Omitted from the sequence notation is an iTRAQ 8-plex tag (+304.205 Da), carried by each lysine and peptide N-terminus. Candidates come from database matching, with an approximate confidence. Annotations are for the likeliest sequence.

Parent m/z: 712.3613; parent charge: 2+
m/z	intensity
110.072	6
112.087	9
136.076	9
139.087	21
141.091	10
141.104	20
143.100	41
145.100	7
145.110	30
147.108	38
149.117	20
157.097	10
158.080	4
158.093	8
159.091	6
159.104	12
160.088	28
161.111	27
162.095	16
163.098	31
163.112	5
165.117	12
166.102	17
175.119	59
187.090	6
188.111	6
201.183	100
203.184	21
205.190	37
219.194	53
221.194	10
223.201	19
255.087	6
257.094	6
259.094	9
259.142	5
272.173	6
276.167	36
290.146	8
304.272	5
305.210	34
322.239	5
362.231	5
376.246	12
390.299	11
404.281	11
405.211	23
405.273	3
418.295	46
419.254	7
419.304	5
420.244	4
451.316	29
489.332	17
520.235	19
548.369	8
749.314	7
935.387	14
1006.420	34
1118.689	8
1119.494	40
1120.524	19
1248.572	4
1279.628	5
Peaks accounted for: y1 at 175.119 | y2 at 276.167 | y3 at 405.211 | y4 at 520.235 | y6 at 749.314 | y7 at 935.387 | y8 at 1006.420 | b1 at 418.295 | b2 at 489.332 | y1-NH3 at 158.093 | y2-NH3 at 259.142 | a1 at 390.299 | Imm-R-NH3 at 112.087 | Imm-W at 159.091 | intact tag at 305.210
Peptide call: IAWNDDETR
Assignment confidence: very high
PTMs: only the fixed ones; Molecular formula: C54[13C]7H94N17[15N]O21; Explained intensity: 28%; Backbone bonds with an ion: 7 of 8; Species: Acanthochromis polyacanthus; Neutral mass: 1422.708 Da

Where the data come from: Organism: Acanthochromis polyacanthus. The study examines how elevated CO2 (short-term, long-term developmental and inter-generational exposure) affects the brain proteome of 5-week-old juvenile spiny damselfish whose parents were either behaviourally sensitive or tolerant to elevated CO2. Pools of three brains per treatment and parental phenotype were labelled with iTRAQ 8-plex, giving two experiments (two family lines) each mixing four CO2 treatments for two parental phenotypes. Recorded for this sample: material: whole brain; time: juvenile, 5 weeks old; extract: protein, tryptic peptides, SCX fractionated; mixed channels: control and elevated CO2 (short-term, long-term, inter-generational) for sensitive and tolerant parental phenotypes. Proteolytic enzyme: trypsin. Measurements were performed with Q Exactive HF as the instrument.